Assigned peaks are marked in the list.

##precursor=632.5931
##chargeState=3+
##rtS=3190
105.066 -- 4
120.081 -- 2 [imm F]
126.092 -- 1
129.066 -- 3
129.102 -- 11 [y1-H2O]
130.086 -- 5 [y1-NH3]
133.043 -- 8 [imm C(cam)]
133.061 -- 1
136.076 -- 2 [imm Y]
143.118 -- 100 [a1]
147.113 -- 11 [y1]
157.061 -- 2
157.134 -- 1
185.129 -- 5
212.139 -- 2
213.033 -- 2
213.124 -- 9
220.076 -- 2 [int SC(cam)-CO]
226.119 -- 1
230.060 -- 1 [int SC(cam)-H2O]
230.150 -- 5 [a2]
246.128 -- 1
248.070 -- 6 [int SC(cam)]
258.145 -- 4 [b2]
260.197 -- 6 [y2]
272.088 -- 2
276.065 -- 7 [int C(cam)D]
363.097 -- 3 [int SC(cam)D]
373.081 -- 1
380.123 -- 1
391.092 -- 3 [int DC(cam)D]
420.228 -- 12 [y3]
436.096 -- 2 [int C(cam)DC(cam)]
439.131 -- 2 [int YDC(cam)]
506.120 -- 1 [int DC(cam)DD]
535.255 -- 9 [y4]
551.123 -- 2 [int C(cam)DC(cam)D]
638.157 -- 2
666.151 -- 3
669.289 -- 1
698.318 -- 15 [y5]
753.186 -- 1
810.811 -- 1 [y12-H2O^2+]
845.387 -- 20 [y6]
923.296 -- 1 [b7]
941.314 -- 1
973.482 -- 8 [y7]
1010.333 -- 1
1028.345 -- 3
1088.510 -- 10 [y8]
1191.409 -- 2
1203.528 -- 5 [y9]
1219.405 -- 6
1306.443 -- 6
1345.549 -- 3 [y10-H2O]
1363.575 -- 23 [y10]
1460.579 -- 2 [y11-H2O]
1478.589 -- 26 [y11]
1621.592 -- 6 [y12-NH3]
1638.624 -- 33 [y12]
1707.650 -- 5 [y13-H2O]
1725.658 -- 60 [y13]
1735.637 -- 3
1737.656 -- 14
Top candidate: (cam)-LSC(cam)DC(cam)DDKFYDC(cam)LK
Posterior probability: 80%
Not ruled out: n/a
Neutral mass: 1894.757 Da

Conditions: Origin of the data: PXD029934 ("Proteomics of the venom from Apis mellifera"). This one is from Apis mellifera. Sample details: material: crude venom. Protease for the digest: trypsin. Instrument of acquisition: Q Exactive HF-X.